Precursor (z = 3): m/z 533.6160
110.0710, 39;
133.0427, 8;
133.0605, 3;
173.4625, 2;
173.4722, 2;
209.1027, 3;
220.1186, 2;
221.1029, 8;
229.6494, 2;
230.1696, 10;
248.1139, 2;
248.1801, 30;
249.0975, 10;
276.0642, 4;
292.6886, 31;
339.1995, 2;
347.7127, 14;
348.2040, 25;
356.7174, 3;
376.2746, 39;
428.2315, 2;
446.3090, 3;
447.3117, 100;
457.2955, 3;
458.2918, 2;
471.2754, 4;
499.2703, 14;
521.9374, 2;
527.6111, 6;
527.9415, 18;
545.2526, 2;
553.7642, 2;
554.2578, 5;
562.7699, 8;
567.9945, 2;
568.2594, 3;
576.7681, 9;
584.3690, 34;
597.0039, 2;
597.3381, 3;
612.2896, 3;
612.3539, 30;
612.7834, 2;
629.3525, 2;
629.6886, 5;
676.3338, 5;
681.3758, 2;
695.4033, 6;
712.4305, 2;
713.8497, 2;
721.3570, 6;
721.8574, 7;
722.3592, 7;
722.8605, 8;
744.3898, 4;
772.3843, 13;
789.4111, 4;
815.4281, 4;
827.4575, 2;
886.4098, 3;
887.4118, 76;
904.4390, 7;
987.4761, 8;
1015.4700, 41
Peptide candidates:
  (tmt)-Q(-nh3)SALC(cam)DQHAK(tmt) (confidence 75%)
  another sequence or form (confidence 25%)
Observed mass: 1597.826 Da
Peak labels: 110.07 is imm H; 133.04 is imm C(cam); 209.10 is int(HA); 230.17 is intact tag; 276.06 is int(C(cam)D); 292.69 is y3^2; 348.20 is y4-17^2; 356.72 is y4^2; 376.27 is y1; 428.23 is b2; 447.31 is y2; 471.28 is a3; 499.27 is b3; 527.61 is parent-18^3; 527.94 is parent-17^3; 568.26 is b8-17^2; 576.77 is b8^2; 584.37 is y3; 612.29 is b9^2; 612.35 is b4; 695.40 is y4-17; 712.43 is y4; 744.39 is a5; 772.38 is b5; 827.46 is y5; 887.41 is b6; 987.48 is a7; 1015.47 is b7

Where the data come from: The analysed material came from Thermochaetoides thermophila. Digested with trypsin. Mass spectrometer Q Exactive Plus, fragmentation HCD.